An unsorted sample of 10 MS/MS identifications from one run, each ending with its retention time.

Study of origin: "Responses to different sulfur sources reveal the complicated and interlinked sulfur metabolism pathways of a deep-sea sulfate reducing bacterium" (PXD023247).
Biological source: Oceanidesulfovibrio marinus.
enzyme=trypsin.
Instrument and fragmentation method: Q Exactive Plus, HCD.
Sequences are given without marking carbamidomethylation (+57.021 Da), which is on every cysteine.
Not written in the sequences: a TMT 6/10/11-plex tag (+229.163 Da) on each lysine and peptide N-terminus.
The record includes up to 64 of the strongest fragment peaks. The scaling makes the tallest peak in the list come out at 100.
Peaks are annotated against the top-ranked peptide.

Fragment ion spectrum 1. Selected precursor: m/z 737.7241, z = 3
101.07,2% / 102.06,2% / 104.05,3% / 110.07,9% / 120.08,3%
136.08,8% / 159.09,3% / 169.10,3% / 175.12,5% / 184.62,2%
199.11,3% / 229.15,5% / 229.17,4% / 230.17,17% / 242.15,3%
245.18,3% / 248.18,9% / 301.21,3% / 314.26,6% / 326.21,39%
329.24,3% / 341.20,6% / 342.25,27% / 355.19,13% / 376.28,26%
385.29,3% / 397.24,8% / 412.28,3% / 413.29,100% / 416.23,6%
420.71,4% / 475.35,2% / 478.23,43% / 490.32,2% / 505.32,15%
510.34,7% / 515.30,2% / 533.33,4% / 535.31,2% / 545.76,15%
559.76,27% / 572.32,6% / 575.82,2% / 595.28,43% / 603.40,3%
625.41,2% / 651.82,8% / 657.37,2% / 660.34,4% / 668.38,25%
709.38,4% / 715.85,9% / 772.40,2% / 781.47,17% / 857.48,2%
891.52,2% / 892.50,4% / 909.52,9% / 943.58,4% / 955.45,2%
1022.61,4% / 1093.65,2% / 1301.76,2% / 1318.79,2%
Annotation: y1+ +K (376.28); y2+ +E (505.32); y3+ +Y (668.38); y4+ +L (781.47); y5+ +Q (909.52); y6+ +L (1022.61); y7+ +A (1093.65); b1+ +A (301.21); b2+ +D (416.23); b3+ +V (515.30); b4+ +G (572.32); b5+ +H (709.38); b5++ (355.19); b6++ +M (420.71); b7+ +D (955.45); b7++ (478.23); b8++ +Y (559.76); b9++ +A (595.28); b10++ +L (651.82); b11++ +Q (715.85); b12++ +L (772.40); y5-H2O+ (891.52); y5-NH3+ (892.50); internal LQ (242.15); Imm-Q (101.07); Imm-E (102.06); Imm-M (104.05); Imm-H (110.07); Imm-Y (136.08); whole tag (230.17)
Match: ADVGHMDYALQLYEK [0.99]
Elution time: 42.3 minutes

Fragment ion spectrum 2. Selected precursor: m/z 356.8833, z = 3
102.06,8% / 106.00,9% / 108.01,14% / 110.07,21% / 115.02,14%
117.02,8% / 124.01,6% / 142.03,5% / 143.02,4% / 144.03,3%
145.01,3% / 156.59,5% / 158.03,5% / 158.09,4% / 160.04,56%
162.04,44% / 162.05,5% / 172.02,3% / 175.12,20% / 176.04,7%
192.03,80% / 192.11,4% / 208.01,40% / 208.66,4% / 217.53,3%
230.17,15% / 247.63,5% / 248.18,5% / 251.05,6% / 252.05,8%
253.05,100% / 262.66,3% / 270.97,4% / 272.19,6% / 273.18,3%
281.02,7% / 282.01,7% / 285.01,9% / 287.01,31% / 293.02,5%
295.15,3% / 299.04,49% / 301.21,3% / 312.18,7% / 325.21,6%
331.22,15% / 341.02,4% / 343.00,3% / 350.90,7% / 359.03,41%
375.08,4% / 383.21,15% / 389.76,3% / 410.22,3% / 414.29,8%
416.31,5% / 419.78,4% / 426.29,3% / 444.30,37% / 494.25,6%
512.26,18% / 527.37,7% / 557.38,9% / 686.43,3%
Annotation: y1+ +R (175.12); y2+ +H (312.18); y2++ (156.59); y3+ +A (383.21); y3++ (192.11); y4+ +E (512.26); b1+ +T (331.22); b2+ +I (444.30); b3+ +I (557.38); b4+ +E (686.43); y1-NH3+ (158.09); y2-NH3+ (295.15); y4-H2O+ (494.25); y4-H2O++ (247.63); b2-H2O+ (426.29); a2+ (416.31); Imm-E (102.06); Imm-H (110.07); whole tag (230.17)
Match: TIIEAHR [0.99]
Elution time: 14.6 minutes

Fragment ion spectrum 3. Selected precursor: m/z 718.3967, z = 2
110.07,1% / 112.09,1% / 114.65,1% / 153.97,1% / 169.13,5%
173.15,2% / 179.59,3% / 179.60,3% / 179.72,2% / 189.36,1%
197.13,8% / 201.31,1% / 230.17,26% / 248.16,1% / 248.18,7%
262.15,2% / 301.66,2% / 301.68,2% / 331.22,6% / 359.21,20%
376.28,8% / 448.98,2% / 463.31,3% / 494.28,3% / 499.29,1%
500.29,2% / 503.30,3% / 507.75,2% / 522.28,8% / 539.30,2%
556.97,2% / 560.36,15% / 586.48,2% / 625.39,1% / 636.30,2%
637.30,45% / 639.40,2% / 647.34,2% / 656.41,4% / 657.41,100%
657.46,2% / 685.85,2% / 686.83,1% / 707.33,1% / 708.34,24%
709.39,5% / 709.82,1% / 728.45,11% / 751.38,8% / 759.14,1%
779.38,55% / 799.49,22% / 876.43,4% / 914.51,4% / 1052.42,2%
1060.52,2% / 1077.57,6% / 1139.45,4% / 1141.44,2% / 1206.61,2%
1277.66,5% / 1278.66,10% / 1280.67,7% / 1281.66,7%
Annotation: y1+ +K (376.28); y2+ +S (463.31); y3+ +P (560.36); y4+ +P (657.41); y5+ +A (728.45); y6+ +A (799.49); y7+ +D (914.51); y8+ +Y (1077.57); b1+ +E (359.21); b2+ +Y (522.28); b3+ +D (637.30); b4+ +A (708.34); b5+ +A (779.38); b6+ +P (876.43); b8+ +PS (1060.52); y4-H2O+ (639.40); a1+ (331.22); a2+ (494.28); a5+ (751.38); p-H2O++ (709.39); whole tag (230.17)
Match: EYDAAPPSK [0.99]
Elution time: 19.8 minutes

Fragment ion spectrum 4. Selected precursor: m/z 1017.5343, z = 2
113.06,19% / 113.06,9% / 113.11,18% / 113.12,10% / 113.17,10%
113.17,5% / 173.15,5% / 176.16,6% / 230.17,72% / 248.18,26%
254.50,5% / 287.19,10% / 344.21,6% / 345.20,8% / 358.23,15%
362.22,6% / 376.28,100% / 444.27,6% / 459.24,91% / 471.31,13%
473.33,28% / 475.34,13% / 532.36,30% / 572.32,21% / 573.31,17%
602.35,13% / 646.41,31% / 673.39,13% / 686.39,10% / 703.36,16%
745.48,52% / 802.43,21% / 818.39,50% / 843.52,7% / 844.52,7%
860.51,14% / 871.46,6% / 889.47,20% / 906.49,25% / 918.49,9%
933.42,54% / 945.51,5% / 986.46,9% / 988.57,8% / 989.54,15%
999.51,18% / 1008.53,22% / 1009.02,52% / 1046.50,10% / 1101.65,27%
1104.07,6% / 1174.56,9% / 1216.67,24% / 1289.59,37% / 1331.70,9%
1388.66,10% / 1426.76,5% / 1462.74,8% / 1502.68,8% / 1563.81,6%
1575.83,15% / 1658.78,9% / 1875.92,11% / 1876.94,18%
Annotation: y1+ +K (376.28); y2+ +V (475.34); y3+ +G (532.36); y4+ +N (646.41); y5+ +V (745.48); y6+ +D (860.51); y7+ +Q (988.57); y8+ +L (1101.65); y9+ +D (1216.67); y10+ +D (1331.70); y11+ +M (1462.74); y12+ +I (1575.83); b1+ +G (287.19); b2+ +G (344.21); b3+ +D (459.24); b4+ +I (572.32); b5+ +M (703.36); b6+ +D (818.39); b7+ +D (933.42); b8+ +L (1046.50); b9+ +Q (1174.56); b10+ +D (1289.59); b11+ +V (1388.66); b14+ +NGV (1658.78); p-H2O++ (1008.53); p-NH3++ (1009.02); whole tag (230.17)
Match: GGDIMDDLQDVNGVK [0.99]
Elution time: 43.3 minutes

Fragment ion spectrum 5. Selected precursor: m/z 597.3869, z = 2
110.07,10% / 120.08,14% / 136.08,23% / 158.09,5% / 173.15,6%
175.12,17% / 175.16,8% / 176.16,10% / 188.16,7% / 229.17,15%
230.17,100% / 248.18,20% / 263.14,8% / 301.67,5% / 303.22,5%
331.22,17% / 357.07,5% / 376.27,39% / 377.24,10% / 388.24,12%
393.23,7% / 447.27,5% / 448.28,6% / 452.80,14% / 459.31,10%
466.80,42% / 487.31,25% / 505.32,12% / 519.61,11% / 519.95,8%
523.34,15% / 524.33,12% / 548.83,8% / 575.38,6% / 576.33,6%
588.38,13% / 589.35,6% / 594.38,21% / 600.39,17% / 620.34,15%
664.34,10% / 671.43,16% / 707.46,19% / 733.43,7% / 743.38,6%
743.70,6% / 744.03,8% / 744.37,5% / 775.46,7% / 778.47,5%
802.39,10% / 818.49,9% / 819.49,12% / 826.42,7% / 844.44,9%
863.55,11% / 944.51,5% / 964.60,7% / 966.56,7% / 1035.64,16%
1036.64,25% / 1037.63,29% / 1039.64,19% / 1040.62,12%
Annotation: y1+ +K (376.27); y2+ +F (523.34); y3+ +A (594.38); y4+ +I (707.46); y6+ +GV (863.55); b1+ +T (331.22); b2+ +G (388.24); b3+ +V (487.31); b4+ +I (600.39); b5+ +A (671.43); b6+ +F (818.49); a1+ (303.22); a3+ (459.31); p-H2O++ (588.38); Imm-F (120.08); whole tag (230.17)
Match: TGVIAFK [0.99]
Elution time: 36.9 minutes

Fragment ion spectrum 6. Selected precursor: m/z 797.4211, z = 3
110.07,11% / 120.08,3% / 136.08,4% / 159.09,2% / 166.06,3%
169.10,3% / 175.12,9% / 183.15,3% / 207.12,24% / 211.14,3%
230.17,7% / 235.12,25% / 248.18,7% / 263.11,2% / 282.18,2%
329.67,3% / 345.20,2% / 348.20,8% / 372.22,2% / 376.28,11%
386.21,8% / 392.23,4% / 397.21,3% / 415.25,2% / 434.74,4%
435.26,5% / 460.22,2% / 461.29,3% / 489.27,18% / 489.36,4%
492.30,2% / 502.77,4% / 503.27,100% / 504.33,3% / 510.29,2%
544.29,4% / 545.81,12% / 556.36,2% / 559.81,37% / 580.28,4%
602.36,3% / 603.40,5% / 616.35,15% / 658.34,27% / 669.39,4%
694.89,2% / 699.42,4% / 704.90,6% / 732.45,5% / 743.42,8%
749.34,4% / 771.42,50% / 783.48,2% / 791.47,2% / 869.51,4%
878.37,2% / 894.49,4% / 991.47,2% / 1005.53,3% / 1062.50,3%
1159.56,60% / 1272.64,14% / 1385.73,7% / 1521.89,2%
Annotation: y1+ +R (175.12); y5+ (749.34); y7+ +LE (991.47); y8+ +A (1062.50); y9+ +P (1159.56); y9++ (580.28); y10+ +L (1272.64); y11+ +L (1385.73); b2+ +NA (415.25); b3+ +E (544.29); b4+ +N (658.34); b5+ +I (771.42); b7+ +PH (1005.53); b7++ (503.27); b8++ +L (559.81); b9++ +L (616.35); a5+ (743.42); internal PA (169.10); internal IP-CO (183.15); internal PH-CO (207.12); internal IP (211.14); internal PH (235.12); internal LPA (282.18); internal IPH (348.20); internal IPHL (461.29); Imm-H (110.07); Imm-W (159.09); whole tag (230.17)
Match: NAENIPHLLPALEQMWER [0.99]
Elution time: 54.3 minutes

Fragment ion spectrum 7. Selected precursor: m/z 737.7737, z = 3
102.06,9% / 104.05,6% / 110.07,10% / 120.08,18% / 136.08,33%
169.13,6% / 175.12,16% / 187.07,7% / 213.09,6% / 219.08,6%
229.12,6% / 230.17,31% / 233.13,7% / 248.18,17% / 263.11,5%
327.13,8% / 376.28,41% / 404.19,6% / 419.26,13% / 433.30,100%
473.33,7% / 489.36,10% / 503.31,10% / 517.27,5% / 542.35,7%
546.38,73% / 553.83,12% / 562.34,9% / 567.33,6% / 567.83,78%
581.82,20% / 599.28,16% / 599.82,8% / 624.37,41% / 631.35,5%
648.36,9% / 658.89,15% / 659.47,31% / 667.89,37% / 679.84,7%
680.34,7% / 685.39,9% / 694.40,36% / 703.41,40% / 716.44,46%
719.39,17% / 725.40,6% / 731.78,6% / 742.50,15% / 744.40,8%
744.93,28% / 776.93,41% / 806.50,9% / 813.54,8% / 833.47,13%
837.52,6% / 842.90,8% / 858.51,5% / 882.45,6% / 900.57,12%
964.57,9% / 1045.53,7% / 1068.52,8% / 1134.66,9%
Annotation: y1+ +K (376.28); y2+ +G (433.30); y3+ +L (546.38); y4+ +I (659.47); y5+ +M[Oxidation] (806.50); y7+ +SA (964.57); b3+ +KYS (837.52); b3++ (419.26); b5++ +PA (503.31); b6+ +E (1134.66); b6++ (567.83); b7++ +I (624.37); b8++ +S (667.89); b9++ +A (703.41); b10++ +M[Oxidation] (776.93); b11++ +I (833.47); y5-CH4SO+ (742.50); y6-CH4SO+ (813.54); y7-CH4SO+ (900.57); b8-H2O++ (658.89); b9-H2O++ (694.40); p-CH4SO+++ (716.44); internal AM[Oxidation] (219.08); Imm-E (102.06); Imm-M (104.05); Imm-Y (136.08); whole tag (230.17)
Match: KYSPAEISAM[Oxidation]ILGK [0.99]
Elution time: 45.9 minutes

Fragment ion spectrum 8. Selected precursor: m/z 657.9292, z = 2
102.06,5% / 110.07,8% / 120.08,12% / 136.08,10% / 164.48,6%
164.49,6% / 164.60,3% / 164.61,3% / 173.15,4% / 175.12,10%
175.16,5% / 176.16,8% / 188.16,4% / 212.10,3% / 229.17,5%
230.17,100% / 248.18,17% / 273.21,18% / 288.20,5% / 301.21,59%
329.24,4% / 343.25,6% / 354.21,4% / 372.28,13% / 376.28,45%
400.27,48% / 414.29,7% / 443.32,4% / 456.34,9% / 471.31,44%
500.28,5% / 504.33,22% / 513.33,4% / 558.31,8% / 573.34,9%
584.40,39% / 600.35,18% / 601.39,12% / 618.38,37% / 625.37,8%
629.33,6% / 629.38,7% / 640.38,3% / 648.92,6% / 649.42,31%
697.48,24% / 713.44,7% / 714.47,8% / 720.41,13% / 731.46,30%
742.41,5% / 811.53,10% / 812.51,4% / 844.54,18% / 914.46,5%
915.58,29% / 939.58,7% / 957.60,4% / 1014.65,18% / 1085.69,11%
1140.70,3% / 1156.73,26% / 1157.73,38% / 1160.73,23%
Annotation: y1+ +K (376.28); y2+ +Q (504.33); y3+ +N (618.38); y4+ +L (731.46); y5+ +L (844.54); y6+ +A (915.58); y7+ +V (1014.65); b1+ +A (301.21); b2+ +V (400.27); b3+ +A (471.31); b4+ +L (584.40); b5+ +L (697.48); b6+ +N (811.53); b7+ +Q (939.58); a1+ (273.21); a2+ (372.28); a3+ (443.32); p-H2O++ (648.92); p-NH3++ (649.42); whole tag (230.17)
Match: AVALLNQK [0.99]
Elution time: 34.7 minutes

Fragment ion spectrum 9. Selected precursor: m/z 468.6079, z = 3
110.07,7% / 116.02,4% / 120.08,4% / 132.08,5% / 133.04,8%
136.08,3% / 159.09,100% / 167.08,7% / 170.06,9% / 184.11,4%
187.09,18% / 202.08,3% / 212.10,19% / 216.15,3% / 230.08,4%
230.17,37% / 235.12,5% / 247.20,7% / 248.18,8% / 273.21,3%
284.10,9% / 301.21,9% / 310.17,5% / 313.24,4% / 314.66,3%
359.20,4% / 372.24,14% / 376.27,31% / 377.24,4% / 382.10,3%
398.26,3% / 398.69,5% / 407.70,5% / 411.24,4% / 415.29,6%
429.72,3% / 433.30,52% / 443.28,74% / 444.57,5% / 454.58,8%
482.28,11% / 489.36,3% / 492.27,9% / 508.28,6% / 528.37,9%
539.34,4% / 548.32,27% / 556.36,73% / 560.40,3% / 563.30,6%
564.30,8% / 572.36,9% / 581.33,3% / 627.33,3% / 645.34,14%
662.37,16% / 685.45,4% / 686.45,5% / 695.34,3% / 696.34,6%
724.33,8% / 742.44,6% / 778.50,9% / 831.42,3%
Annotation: y1+ +K (376.27); y2+ +G (433.30); y3+ +D (548.32); y4+ +N (662.37); b1+ +A (301.21); b2+ +A (372.24); b3+ +A (443.28); b4+ +L (556.36); b5+ +W (742.44); y4-NH3+ (645.34); y5-NH3+ (831.42); a1+ (273.21); a3+ (415.29); a4+ (528.37); internal ND-CO (202.08); internal ND (230.08); Imm-W (159.09); whole tag (230.17)
Match: AAALWNDGK [0.99]
Elution time: 33.0 minutes

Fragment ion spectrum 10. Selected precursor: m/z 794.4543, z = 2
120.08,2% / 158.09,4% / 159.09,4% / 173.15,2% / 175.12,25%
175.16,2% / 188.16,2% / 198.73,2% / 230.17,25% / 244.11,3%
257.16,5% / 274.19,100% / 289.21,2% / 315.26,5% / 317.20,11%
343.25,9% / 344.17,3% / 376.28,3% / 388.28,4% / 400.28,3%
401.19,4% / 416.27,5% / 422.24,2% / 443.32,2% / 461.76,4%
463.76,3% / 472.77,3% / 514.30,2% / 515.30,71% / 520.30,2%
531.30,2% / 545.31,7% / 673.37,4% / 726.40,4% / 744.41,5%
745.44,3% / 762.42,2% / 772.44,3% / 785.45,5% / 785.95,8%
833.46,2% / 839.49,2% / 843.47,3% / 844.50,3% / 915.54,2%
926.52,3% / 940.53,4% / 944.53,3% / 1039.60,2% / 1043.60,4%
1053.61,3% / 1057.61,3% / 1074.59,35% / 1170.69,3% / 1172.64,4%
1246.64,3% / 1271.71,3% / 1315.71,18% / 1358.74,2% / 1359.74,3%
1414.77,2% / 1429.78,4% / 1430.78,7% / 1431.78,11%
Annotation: y1+ +R (175.12); y4+ +LGW (531.30); y6+ +TL (745.44); y7+ +V (844.50); y8+ +A (915.54); y9+ +Q (1043.60); y10+ +E (1172.64); y11+ +V (1271.71); b1+ +S (317.20); b2+ +V (416.27); b3+ +E (545.31); b4+ +Q (673.37); b5+ +A (744.41); b6+ +V (843.47); b7+ +T (944.53); b8+ +L (1057.61); b9+ +L (1170.69); y1-NH3+ (158.09); y2-NH3+ (344.17); y3-NH3+ (401.19); b5-H2O+ (726.40); b7-H2O+ (926.52); b8-H2O+ (1039.60); a1+ (289.21); a2+ (388.28); p-H2O++ (785.45); p-NH3++ (785.95); Imm-W (159.09); whole tag (230.17)
Match: SVEQAVTLLGWR [0.99]
Elution time: 51.2 minutes